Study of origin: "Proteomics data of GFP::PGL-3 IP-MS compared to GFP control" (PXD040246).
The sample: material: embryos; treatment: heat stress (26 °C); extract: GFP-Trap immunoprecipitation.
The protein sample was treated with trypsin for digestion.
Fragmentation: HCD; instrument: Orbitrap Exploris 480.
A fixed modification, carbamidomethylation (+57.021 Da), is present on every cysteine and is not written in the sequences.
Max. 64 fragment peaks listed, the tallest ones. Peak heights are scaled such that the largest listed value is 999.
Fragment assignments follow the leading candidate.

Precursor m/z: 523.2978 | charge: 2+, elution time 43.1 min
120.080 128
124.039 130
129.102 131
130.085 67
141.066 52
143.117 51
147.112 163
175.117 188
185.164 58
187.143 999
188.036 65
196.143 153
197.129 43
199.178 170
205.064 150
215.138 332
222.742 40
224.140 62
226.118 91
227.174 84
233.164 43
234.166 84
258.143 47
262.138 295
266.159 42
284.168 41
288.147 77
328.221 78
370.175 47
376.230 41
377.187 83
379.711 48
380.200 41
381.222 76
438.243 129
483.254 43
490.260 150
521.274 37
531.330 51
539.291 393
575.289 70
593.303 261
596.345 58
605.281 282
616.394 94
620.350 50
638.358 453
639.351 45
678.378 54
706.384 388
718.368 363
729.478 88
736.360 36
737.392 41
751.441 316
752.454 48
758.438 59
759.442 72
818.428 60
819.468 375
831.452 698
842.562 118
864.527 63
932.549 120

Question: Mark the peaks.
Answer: 187.14 is a2; 831.45 is y7; 718.37 is y6; 215.14 is b2; 605.28 is y5; 175.12 is y1; 490.26 is y4; 328.22 is b3; 197.13 is b2-H2O

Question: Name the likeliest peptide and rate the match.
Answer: TILLDSLDR 99%